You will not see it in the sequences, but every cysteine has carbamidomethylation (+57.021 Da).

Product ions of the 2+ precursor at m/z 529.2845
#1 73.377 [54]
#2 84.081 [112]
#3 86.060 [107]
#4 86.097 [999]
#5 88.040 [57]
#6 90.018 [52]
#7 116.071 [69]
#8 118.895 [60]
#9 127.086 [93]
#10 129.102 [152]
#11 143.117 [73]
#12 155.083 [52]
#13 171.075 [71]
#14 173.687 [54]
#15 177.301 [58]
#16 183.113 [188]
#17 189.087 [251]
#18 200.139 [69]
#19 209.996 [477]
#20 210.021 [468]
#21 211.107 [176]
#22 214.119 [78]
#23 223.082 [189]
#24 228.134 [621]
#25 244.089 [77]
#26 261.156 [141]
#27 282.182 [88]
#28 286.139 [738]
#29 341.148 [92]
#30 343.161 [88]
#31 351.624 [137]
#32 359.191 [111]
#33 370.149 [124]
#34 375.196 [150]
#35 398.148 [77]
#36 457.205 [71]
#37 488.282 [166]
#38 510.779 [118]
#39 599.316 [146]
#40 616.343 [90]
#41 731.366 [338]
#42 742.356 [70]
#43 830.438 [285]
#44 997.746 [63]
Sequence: LNVDQLNNK - confident, 99%
Formula: C44H76N14O16
Precursor mass error: -1.8 ppm
Backbone bonds with an ion: 6 of 8
Organism: Dictyostelium discoideum
Precursor neutral mass: 1056.554 Da
Peak assignments:
m/z 84.081: immonium K-NH3
m/z 86.097: immonium L/I
m/z 88.040: immonium D
m/z 129.102: y1-H2O+
m/z 200.139: a2+
m/z 211.107: b2-NH3+
m/z 214.119: NV internal
m/z 228.134: b2+
m/z 261.156: y2+
m/z 343.161: VDQ internal
m/z 375.196: y3+
m/z 457.205: NVDQ internal
m/z 488.282: y4+
m/z 599.316: y5-NH3+
m/z 616.343: y5+
m/z 731.366: y6+
m/z 830.438: y7+

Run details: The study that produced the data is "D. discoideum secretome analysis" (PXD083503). Organism of origin: Dictyostelium discoideum. Recorded for this sample: material: culture supernatant (secretome); treatment: starvation; time: 6 h; medium: phosphate buffer-sorbitol with 100 µM CaCl2. Proteins were digested with trypsin. Instrument: Q Exactive.